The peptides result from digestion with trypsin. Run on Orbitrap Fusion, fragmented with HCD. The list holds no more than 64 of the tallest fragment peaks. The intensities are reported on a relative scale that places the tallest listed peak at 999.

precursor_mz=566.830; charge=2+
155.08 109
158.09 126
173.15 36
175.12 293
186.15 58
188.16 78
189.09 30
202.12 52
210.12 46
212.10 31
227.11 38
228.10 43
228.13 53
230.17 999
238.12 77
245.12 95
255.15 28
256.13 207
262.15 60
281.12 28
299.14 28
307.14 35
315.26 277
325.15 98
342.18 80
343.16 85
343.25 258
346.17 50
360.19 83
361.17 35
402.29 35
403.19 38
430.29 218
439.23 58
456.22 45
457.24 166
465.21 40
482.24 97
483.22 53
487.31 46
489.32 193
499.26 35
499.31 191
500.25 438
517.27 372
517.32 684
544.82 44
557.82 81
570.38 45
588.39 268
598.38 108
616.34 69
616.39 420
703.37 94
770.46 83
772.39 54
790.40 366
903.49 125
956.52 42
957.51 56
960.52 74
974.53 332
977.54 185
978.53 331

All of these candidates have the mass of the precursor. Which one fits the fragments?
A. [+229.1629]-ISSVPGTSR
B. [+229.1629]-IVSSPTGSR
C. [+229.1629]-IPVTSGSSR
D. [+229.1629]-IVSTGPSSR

A = [+229.1629]-ISSVPGTSR.

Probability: 99%
Ions assigned:
  230.17 cleaved tag
  517.32 b3
  500.25 y5-NH3
  616.39 b4
  517.27 y5
  790.40 y8
  175.12 y1
  315.26 a1
  588.39 a4
  343.25 b1
  430.29 b2
  256.13 internal PGT
  489.32 a3
  499.31 b3-H2O
  158.09 y1-NH3
  155.08 internal PG
  598.38 b4-H2O
  245.12 y2-NH3
  703.37 y7
  343.16 internal PGTS
  770.46 b6
  557.82 precursor-H2O 2+
  238.12 internal PGT-H2O
  616.34 y6
  262.15 y2
  772.39 y8-H2O
  346.17 y3-NH3
  403.19 y4-NH3
  402.29 a2
  499.26 y5-H2O
  189.09 internal TS